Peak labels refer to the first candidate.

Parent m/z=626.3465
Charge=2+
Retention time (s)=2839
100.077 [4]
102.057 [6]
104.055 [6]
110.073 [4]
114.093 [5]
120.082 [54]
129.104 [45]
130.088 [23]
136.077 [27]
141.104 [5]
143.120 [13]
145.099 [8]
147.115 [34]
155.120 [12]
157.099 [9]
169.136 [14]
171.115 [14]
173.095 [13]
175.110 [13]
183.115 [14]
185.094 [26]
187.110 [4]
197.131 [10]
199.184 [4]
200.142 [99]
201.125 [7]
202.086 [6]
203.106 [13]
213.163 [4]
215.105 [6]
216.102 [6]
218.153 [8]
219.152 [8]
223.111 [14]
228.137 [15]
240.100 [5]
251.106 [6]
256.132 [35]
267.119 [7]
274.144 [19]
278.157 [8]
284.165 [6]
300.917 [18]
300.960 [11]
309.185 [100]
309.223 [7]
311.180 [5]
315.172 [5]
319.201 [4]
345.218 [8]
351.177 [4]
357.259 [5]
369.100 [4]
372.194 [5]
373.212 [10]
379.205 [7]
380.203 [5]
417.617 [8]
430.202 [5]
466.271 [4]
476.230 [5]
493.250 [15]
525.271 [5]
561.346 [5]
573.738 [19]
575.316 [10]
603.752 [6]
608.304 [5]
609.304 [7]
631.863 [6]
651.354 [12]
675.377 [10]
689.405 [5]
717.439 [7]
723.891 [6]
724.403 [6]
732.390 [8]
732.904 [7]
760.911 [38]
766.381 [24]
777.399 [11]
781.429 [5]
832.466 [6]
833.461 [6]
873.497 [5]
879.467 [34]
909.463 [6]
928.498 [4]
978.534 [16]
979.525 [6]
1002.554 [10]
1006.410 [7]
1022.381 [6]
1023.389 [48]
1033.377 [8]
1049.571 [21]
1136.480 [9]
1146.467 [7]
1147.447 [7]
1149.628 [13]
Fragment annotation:
ion	m/z
immonium F	120.082
y1-18	129.104
y1-17	130.088
y1	147.115
a2	175.110
b2-18	185.094
b2	203.106
b3-18	256.132
b3	274.144
y3	319.201
a4	345.218
b4	373.212
y4	466.271
y6	651.354
y7	766.381
y8	879.467
y9	978.534
y10	1049.571
Suggested sequence: TTAVLDANFATK
Match confidence: 90%
Modified residues: none
Calculated mass: 1250.6507 Da
Backbone bonds with an ion: 8 of 11
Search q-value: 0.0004
Order not shown by the fragments: A7-N8, A10-T11

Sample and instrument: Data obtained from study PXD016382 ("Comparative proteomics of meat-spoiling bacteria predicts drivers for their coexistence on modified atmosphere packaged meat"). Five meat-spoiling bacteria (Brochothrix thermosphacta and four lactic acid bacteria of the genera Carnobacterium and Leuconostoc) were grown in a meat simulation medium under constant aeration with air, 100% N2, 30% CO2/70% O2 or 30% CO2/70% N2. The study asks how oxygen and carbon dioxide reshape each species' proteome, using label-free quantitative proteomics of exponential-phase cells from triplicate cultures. Conditions of this sample: material: bacterial cells; medium: meat simulation medium; time: exponential growth phase. Peptides were produced with trypsin as the protease. Data were collected with HCD fragmentation on Q Exactive HF-X.